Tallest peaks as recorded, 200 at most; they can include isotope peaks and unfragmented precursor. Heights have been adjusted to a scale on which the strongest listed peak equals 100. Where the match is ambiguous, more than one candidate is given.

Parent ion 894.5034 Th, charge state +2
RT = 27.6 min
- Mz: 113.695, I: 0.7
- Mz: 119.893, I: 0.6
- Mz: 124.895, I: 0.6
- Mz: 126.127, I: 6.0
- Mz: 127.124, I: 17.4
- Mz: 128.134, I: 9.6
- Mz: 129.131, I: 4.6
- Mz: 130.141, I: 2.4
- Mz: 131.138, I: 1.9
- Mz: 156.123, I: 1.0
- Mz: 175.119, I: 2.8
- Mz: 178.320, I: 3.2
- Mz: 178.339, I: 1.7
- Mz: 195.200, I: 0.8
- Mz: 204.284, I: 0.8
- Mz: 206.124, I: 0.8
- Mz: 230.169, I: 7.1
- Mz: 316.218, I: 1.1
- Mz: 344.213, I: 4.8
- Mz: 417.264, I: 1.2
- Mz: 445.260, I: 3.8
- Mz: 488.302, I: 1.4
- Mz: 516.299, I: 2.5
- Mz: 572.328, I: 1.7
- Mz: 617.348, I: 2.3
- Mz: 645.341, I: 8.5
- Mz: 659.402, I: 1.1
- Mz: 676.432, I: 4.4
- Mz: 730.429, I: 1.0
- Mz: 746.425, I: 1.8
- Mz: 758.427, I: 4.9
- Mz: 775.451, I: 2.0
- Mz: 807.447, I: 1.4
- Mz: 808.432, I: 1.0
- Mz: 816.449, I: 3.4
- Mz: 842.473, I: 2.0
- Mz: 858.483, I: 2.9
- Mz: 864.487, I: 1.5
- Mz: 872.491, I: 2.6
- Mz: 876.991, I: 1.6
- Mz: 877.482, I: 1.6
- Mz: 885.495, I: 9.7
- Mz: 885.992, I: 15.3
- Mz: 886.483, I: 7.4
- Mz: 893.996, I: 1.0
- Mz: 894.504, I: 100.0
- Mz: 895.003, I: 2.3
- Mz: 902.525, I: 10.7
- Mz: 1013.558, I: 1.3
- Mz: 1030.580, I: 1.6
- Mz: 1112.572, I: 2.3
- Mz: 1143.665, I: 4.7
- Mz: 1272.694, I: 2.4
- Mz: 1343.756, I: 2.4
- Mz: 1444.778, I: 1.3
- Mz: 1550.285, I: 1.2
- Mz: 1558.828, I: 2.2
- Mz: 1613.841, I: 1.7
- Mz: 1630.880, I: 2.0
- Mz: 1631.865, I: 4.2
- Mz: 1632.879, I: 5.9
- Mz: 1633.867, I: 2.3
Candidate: [TMT6plex]-NTAELQPESGK[TMT6plex]R
Certainty: almost certain, 99%
Other possibilities: nothing close
Mods: a TMT 6/10/11-plex tag on the N-terminus and a TMT 6/10/11-plex tag on K11; Elemental formula: C70[13C]8H132N20[15N]2O25; Calculated monoisotopic mass: 1786.9943 Da; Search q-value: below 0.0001; Species: Homo sapiens
Peak assignments: 894.504 is parent^2; 127.124 is reporter; 885.992 is parent-NH3^2; 902.525 is y6; 885.495 is parent-H2O^2; 128.134 is reporter; 645.341 is b4; 230.169 is cleaved tag; 126.127 is reporter; 758.427 is b5; 344.213 is b1; 1143.665 is y8; 129.131 is reporter; 676.432 is y4; 445.260 is b2; 175.119 is y1; 516.299 is b3; 1343.756 is y10; 130.141 is reporter; 1272.694 is y9; 895.003 is parent^2 M+1; 617.348 is a4; 1112.572 is b8; 131.138 is reporter; 572.328 is y8^2; 1030.580 is y7; 488.302 is a3; 807.447 is b11^2; 1013.558 is y7-NH3; 1444.778 is y11; 417.264 is a2; 316.218 is a1; 659.402 is y4-NH3; 730.429 is a5

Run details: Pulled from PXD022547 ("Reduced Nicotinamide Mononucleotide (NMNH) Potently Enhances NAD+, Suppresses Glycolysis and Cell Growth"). In terms of species, the sample is from Homo sapiens. Conditions of this sample: material: cultured cells. Protease: trypsin. Precursors were fragmented using HCD; instrument: Orbitrap Fusion Lumos.